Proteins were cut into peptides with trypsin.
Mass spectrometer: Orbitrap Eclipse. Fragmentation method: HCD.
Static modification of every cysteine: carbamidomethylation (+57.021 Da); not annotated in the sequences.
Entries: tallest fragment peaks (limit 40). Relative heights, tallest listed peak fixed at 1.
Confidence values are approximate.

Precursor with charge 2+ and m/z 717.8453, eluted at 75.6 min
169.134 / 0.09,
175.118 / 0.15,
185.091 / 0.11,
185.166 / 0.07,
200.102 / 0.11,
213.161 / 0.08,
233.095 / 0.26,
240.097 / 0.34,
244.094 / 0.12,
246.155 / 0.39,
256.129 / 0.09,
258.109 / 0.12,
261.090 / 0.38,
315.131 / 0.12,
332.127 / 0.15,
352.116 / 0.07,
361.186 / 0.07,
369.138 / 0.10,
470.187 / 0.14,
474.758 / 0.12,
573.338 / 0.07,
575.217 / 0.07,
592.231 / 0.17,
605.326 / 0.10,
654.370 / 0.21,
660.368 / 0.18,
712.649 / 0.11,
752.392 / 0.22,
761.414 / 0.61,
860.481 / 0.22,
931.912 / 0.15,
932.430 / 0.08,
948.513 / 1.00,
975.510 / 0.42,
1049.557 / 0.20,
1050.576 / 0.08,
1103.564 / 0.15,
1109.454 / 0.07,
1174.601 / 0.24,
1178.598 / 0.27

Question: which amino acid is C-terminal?
Residue: arginine (R).

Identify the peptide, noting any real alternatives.
#1 MEAQDVTSVIDAR [99%]

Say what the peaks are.
761.414 (y7), 975.510 (y9), 246.155 (y2), 261.090 (b2), 233.095 (a2), 1174.601 (y11), 860.481 (y8), 660.368 (y6), 175.118 (y1), 332.127 (b3), 1103.564 (y10), 315.131 (internal-AQD), 244.094 (internal-QD), 200.102 (internal-AQ), 213.161 (internal-VI), 361.186 (y3), 573.338 (y5), 575.217 (b5), 185.166 (internal-VI-28)
Likely co-fragmented peptide: EQETPVFTELSR, charge 2, m/z 718.35; its peaks: 258.109 (b2), 605.326 (y5), 752.392 (y6), 932.430 (b8), 948.513 (y8), 1049.557 (y9), 1178.598 (y10)